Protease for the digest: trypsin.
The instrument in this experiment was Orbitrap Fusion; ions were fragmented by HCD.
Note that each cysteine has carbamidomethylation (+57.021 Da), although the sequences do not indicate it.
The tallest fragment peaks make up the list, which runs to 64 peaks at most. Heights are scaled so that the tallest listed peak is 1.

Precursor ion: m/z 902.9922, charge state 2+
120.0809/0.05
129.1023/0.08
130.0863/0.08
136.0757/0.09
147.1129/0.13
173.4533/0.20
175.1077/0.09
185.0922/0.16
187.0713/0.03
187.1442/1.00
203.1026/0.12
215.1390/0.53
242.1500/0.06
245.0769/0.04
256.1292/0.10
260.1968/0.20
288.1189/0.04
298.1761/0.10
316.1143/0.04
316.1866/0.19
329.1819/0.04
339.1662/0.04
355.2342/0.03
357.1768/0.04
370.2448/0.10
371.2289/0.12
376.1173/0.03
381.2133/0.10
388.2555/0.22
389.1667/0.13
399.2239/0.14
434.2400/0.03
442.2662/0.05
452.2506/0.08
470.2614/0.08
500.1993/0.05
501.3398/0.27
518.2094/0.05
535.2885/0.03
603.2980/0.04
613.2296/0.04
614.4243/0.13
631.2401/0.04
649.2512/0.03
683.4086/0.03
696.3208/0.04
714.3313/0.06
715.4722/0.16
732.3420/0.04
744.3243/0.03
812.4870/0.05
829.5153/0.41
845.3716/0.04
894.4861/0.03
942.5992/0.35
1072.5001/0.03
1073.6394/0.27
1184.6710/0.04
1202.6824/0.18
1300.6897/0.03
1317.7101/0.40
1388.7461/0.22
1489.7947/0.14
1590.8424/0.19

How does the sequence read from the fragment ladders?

The 2+ precursor at m/z 902.9922 corresponds to a neutral mass of 1803.970 Da.

Beginning at water plus a proton (19.018), read the y ions from the C-terminus:
y1 147.1129: +128.0951 = K
y2 260.1968: +113.0839 = L/I
y3 388.2555: +128.0587 = Q
y4 501.3398: +113.0843 = L/I
y5 614.4243: +113.0845 = L/I
y6 715.4722: +101.0479 = T
y7 829.5153: +114.0431 = N
y8 942.5992: +113.0839 = L/I
y9 1073.6394: +131.0402 = M
y10 1202.6824: +129.0430 = E
y11 1317.7101: +115.0277 = D
y12 1388.7461: +71.0360 = A
y13 1489.7947: +101.0486 = T
y14 1590.8424: +101.0477 = T
From the last y ion to the whole peptide (MH+): 214.13 = a gap that fits L/I + T (order open)

b ladder, starting at 1.007 for a proton, read from the N-terminus:
b2 215.1390: +214.1317 = a gap that fits L/I + T (order open)
b3 316.1866: +101.0476 = T
b 603.2980: +287.1114 = a gap that fits T + W (order open)
b 732.3420: +129.0440 = E

Partial sequence: <214.1317>TTADEMLNTLLQLK. L is written for L/I.

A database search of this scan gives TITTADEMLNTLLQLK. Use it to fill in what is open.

214.1317 Da is TI, whose residues add up to 214.132.
Total: 1803.965 Da calculated, 1803.970 Da from the precursor.

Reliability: near certain, 99%
Interpreted peaks: 129.1023 [y1-H2O], 130.0863 [y1-NH3], 147.1129 [y1], 175.1077 [TT-CO internal], 185.0922 [TT-H2O internal], 187.0713 [AD internal], 187.1442 [a2], 203.1026 [TT internal], 215.1390 [b2], 242.1500 [LQ internal], 245.0769 [DE internal], 260.1968 [y2], 288.1189 [TAD internal], 298.1761 [b3-H2O], 316.1143 [ADE internal], 316.1866 [b3], 329.1819 [LNT internal], 355.2342 [LLQ internal], 370.2448 [y3-H2O], 371.2289 [y3-NH3], 376.1173 [DEM internal], 388.2555 [y3], 389.1667 [TTAD internal], 399.2239 [b4-H2O], 442.2662 [LNTL internal], 470.2614 [b5-H2O], 501.3398 [y4], 603.2980 [b6], 614.4243 [y5], 714.3313 [b7-H2O], 715.4722 [y6], 732.3420 [b7], 812.4870 [y7-NH3], 829.5153 [y7], 845.3716 [b8-H2O], 942.5992 [y8], 1072.5001 [b10-H2O], 1073.6394 [y9], 1184.6710 [y10-H2O], 1202.6824 [y10], 1300.6897 [y11-NH3], 1317.7101 [y11], 1388.7461 [y12], 1489.7947 [y13], 1590.8424 [y14]